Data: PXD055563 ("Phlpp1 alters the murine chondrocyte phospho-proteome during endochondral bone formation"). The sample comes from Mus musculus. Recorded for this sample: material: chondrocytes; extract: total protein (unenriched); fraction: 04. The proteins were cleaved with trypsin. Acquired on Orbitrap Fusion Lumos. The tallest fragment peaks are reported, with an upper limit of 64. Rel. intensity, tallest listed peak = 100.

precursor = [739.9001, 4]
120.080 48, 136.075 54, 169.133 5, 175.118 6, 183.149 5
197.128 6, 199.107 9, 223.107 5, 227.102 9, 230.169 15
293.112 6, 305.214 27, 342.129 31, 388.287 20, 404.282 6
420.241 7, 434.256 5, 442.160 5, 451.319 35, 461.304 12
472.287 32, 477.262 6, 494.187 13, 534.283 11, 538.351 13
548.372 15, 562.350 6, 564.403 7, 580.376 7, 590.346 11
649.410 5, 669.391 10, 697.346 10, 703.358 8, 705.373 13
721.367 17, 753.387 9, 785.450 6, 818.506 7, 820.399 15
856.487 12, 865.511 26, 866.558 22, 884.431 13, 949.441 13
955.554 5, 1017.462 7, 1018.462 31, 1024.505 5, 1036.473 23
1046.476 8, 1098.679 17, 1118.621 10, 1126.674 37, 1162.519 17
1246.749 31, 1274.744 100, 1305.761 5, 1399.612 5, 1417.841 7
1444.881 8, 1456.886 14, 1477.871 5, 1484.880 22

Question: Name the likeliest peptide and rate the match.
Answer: (tmtpro)-DGIDDESYEAIFK(tmtpro)PVMSK(tmtpro)
Confidence in the match: very high
Alternative assignments: n/a

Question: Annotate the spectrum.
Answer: 136.075 immonium Y, 120.080 immonium F, 451.319 y1, 1018.462 b7-H2O, 305.214 intact tag, 865.511 y5, 1036.473 b7, 820.399 b5, 705.373 b4, 949.441 b6, 538.351 y2, 590.346 b3, 669.391 y3, 1444.881 y7, 420.241 b1, 562.350 a3, 477.262 b2, 649.410 y6²⁺, 1399.612 b10